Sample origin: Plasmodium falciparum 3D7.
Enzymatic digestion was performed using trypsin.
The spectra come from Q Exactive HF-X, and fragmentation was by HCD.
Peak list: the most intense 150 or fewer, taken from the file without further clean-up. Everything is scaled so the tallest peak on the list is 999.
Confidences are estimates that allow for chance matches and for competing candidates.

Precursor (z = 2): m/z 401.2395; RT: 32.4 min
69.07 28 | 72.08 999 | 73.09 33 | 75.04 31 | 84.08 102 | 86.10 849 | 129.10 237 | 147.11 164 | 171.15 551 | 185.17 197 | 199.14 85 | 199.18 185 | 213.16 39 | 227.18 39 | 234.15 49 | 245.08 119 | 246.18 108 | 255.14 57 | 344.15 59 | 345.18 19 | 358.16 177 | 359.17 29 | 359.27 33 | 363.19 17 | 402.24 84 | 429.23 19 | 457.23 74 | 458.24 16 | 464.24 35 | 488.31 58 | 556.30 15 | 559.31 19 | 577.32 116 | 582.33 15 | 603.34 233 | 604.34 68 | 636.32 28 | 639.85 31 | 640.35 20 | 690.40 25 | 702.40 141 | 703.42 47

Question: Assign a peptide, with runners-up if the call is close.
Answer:
* VVDELVK	0.99

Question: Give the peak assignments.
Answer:
mz,ion
72.08,imm(V)
86.10,imm(L/I)
171.15,a2
129.10,y1-H2O
603.34,y5
185.17,internal LV-CO
358.16,internal DEL
147.11,y1
702.40,y6
245.08,internal DE
246.18,y2
84.08,imm(K-NH3)
199.14,b2
457.23,internal VDEL
604.34,y5 isotope
344.15,internal VDE
488.31,y4
213.16,internal LV
359.27,y3
73.09,imm(V) isotope
359.17,internal DEL isotope
458.24,internal VDEL isotope
556.30,b5

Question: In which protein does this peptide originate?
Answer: AMMECR1 domain-containing protein (PF3D7_1333400, C0H5F2), residues 21 to 27.

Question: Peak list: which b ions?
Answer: b2 and b5.

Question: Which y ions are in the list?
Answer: y1, y2, y3, y4, y5 and y6.

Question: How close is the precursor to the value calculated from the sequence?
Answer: Theoretical m/z 401.2395; mass error +0.1 ppm.